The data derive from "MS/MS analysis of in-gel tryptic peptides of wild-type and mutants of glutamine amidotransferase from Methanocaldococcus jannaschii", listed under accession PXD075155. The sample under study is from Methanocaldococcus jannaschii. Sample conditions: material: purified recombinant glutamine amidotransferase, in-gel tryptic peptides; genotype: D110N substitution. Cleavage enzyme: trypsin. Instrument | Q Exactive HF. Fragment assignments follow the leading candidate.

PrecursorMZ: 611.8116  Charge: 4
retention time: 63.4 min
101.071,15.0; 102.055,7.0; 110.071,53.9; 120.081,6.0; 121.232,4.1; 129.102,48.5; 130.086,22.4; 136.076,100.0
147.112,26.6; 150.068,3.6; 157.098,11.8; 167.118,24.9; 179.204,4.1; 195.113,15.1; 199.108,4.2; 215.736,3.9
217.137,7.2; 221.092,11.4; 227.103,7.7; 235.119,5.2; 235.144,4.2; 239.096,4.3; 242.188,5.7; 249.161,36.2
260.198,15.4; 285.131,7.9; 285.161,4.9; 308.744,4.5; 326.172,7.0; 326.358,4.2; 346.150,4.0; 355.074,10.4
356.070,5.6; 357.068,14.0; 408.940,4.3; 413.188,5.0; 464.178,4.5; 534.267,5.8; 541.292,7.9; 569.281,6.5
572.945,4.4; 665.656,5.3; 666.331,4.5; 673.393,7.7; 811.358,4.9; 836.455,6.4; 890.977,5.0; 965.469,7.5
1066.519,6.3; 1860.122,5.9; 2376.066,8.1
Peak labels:
101.071: immonium Q
102.055: immonium E
110.071: immonium H
120.081: immonium F
129.102: y1-H2O
130.086: y1-NH3
136.076: immonium Y
147.112: y1
157.098: int(GV)
199.108: int(PE-CO)
221.092: int(YG)
227.103: int(PE)
235.119: int(HP)
242.188: y2-H2O
249.161: a2
260.198: y2
326.172: int(PEV)
464.178: int(EYGN)
534.267: int(PEVAH)
673.393: y6
836.455: y7
Putative peptide: IYGVQFHPEVAHTEYGNEILK
Match probability: 60%
Measured neutral mass: 2443.217 Da